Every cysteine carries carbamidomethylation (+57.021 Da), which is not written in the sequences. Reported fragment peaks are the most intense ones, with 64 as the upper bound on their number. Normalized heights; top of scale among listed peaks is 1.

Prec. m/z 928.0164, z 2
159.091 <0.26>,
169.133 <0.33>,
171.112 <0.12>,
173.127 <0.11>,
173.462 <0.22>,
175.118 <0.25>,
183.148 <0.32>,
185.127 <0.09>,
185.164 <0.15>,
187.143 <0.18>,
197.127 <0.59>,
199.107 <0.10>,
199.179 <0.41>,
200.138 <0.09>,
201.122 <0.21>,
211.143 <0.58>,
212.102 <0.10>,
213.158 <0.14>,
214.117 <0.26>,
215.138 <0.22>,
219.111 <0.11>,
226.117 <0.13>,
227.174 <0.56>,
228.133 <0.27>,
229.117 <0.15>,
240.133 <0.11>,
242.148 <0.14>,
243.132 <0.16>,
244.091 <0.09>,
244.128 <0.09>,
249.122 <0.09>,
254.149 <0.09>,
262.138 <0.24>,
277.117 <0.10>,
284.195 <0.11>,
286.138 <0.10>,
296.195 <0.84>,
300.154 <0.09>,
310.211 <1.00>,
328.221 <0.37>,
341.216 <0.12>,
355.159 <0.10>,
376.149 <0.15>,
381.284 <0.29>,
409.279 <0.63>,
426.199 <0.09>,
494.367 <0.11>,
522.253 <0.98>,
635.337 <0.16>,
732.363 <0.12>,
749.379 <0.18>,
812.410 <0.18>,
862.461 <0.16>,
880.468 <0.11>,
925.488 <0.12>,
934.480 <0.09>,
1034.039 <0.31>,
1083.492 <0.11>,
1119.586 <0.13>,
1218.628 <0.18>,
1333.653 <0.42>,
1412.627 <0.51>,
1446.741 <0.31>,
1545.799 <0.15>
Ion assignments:
  183.148 a2
  211.143 b2
  244.091 internal GGE
  286.138 internal LN(+0.98)G
  296.195 internal PVV
  300.154 internal GEI
  310.211 b3
  381.284 a4
  409.279 b4
  862.461 y7
  880.468 b9
  1218.628 y11
  1333.653 y12
  1446.741 y13
  1545.799 y14
ID: IPVVLN(+0.98)GGEIVNLPYEK - 90%
Mods: deamidation on N6
Formula: C86H139N19O26
Monoisotopic mass: 1854.0139 Da
Bonds covered: 7 of 16
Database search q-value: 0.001
Measured neutral mass: 1854.018 Da
Order not fixed by the main ion series: I1-P2, G7-E9, V11-K17

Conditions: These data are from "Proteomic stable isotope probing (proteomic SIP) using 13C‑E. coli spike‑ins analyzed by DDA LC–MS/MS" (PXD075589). Conditions of this sample: organism: mouse gut microbiome with Escherichia coli spike-in; material: feces peptides spiked with E. coli peptides; treatment: 13C-labeled E. coli peptide spike-in; dose: 50 atom% 13C. The proteins underwent trypsin digestion. Instrument = Orbitrap Fusion; fragmentation = HCD.